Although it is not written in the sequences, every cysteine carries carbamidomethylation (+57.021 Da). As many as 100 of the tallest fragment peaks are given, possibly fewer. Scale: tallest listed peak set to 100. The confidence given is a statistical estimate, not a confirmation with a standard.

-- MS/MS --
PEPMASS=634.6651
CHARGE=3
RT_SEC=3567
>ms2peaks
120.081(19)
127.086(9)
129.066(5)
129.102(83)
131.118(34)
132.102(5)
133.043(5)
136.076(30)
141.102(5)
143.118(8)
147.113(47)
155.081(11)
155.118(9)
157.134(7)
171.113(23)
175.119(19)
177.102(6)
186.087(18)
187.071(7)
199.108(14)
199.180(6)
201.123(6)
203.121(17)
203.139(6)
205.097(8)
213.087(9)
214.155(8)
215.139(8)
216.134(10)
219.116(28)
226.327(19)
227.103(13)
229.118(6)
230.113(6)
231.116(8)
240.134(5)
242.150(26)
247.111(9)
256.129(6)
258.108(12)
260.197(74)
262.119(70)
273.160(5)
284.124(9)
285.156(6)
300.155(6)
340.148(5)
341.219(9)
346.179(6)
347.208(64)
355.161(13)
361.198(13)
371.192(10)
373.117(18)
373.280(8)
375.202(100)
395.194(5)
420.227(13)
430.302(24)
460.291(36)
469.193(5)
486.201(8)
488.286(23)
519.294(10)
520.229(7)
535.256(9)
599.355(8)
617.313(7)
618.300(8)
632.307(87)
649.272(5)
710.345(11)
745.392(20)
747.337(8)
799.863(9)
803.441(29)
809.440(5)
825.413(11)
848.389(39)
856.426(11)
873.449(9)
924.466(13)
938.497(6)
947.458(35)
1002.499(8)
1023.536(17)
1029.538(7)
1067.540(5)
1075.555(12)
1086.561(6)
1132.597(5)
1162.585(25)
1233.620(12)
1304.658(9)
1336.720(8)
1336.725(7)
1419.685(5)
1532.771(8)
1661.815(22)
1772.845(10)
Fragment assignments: y5 = 632.307 | y1-H2O = 129.102 | y2 = 260.197 | y1 = 147.113 | Y immonium = 136.076 | b8 = 803.441 | y6 = 745.392 | b2 = 186.087 | int PDC = 373.117 | int PEQ = 355.161 | y3 = 420.227 | y7-NH3 = 856.426 | y7 = 873.449 | y4 = 535.256 | int GPE = 284.124 | y8 = 1002.499 | int LPDC = 486.201 | b10 = 1029.538 | b3 = 285.156 | C(cam) immonium = 133.043
Sequence: ANVKGYLGPEQLPDCLK
Est. probability: 99%
Mods: only the fixed ones | Molecular formula: C84H136N22O26S | Monoisotopic mass: 1900.9717 Da | Error: +0.9 ppm | Matched intensity: 31% | Backbone bonds with an ion: 11 of 16 | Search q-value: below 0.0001 | Order not shown by the fragments: A1-N2, K4-G8
Probably mixed in: LQELDAASKVTEQEWR (3+, m/z 634.99): y1 = 175.119 | b2 = 242.150 | y2 = 361.198 | b3 = 371.192 | y4 = 618.300 | y5 = 747.337 | y6 = 848.389 | y7 = 947.458 | y8 = 1075.555 | y9 = 1162.585 | y10 = 1233.620 | y11 = 1304.658 | y12 = 1419.685 | y13 = 1532.771 | y14 = 1661.815

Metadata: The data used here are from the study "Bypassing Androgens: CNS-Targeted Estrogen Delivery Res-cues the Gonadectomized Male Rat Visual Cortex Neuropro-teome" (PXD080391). The sample was sourced from Rattus norvegicus. Sample details: strain: Brown Norway; material: visual cortex; treatment: orchiectomy. Peptides were generated by digestion with trypsin. Measured on Orbitrap Exploris 480.